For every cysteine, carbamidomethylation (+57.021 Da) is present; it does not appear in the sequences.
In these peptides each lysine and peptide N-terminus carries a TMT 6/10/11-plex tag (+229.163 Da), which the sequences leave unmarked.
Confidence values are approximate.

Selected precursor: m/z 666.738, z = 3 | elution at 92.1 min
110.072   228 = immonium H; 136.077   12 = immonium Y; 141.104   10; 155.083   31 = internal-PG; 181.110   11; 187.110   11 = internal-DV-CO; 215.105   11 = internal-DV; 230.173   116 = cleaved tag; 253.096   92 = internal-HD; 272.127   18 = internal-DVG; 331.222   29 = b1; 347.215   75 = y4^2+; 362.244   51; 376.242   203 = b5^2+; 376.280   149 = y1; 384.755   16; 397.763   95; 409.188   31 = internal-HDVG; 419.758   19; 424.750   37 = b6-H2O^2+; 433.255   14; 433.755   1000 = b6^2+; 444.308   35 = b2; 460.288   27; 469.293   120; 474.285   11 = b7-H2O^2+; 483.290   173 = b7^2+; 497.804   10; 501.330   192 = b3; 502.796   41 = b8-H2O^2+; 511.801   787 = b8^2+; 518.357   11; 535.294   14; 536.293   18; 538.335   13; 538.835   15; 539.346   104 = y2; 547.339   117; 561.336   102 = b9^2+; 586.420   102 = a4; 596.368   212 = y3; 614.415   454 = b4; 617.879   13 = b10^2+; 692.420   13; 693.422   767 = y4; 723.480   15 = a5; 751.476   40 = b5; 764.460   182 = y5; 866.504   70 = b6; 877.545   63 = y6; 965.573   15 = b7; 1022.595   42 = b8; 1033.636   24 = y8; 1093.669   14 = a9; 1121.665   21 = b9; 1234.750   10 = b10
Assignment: TLGLHDVGVLAPGYK
Confidence: firm
Formula: C87[13C]8H154N20[15N]2O24; Monoisotopic mass: 1997.1715 Da; Backbone bonds with an ion: 14 of 14; From protein: 5-methylthioadenosine/S-adenosylhomocysteine deaminase (mtaD, B8FRL9); Protein positions: 346-360; Measured neutral mass: 1997.192 Da; Order taken from the database: none

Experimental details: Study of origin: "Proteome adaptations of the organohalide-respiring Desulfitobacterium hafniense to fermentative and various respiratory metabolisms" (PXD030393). In terms of species, the sample is from Desulfitobacterium hafniense DCB-2. Proteolytic enzyme: trypsin. These are HCD spectra acquired on Orbitrap Fusion Lumos.